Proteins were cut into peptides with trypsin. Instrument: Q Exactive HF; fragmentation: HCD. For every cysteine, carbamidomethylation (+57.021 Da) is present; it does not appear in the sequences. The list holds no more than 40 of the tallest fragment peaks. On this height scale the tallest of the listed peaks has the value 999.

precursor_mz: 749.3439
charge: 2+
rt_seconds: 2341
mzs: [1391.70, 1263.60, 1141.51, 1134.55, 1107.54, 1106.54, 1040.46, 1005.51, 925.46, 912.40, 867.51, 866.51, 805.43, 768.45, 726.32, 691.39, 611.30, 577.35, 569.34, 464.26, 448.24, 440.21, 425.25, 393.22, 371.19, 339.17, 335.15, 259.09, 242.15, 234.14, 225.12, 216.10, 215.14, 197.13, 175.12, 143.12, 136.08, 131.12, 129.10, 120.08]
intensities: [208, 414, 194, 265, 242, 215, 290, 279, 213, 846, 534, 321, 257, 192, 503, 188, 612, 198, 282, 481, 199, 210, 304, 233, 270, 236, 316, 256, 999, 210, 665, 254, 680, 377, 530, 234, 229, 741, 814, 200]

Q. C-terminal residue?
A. Arginine, written R.

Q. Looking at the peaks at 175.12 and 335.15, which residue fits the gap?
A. The spacing comes out at 160.03. That corresponds to cysteine (C) with carbamidomethylation, residue mass 160.03.

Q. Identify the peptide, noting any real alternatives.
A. ELNTQWDYICR
ID confidence: secure

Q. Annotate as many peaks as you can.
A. 912.40 y6 | 215.14 a2 | 225.12 b2-18 | 611.30 y4 | 175.12 y1 | 726.32 y5 | 335.15 y2 | 1040.46 y7 | 339.17 b3-18 | 136.08 imm(Y) | 440.21 b4-18 | 448.24 y3 | 1141.51 y8